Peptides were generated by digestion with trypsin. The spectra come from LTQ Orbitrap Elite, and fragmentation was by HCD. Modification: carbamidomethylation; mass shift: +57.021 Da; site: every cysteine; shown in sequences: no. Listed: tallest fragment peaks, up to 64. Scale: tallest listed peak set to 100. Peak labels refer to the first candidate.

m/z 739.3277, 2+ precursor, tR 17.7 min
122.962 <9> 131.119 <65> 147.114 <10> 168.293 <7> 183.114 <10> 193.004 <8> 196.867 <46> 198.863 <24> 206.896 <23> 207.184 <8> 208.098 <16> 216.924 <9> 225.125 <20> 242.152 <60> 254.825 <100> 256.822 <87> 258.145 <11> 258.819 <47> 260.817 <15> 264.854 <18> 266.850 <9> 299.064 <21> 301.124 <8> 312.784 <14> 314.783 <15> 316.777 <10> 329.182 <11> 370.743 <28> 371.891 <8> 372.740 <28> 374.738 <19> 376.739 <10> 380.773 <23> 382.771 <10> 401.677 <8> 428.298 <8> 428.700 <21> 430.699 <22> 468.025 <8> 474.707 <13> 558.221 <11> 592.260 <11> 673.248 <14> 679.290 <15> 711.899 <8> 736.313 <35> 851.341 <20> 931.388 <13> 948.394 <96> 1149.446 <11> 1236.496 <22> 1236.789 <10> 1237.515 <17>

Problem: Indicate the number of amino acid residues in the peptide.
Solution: It has 14 residues.

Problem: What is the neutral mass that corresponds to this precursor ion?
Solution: By the relation M = (m/z − 1.00728) × 2, M is 1476.641 Da.

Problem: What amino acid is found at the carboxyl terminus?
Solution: Lysine, symbol K.

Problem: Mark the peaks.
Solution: 147.11 y1+ | 225.13 b2-NH3+ | 242.15 b2+ | 258.15 y2-H2O+ | 329.18 b3+ | 474.71 y9++ | 558.22 internal PN(+0.98)GSSN | 592.26 y5+ | 679.29 y6+ | 736.31 y7+ | 851.34 y8+ | 948.39 y9+ | 1236.50 y12+

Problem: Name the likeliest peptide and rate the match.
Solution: LQSSNPN(+0.98)GSSNDEK 99%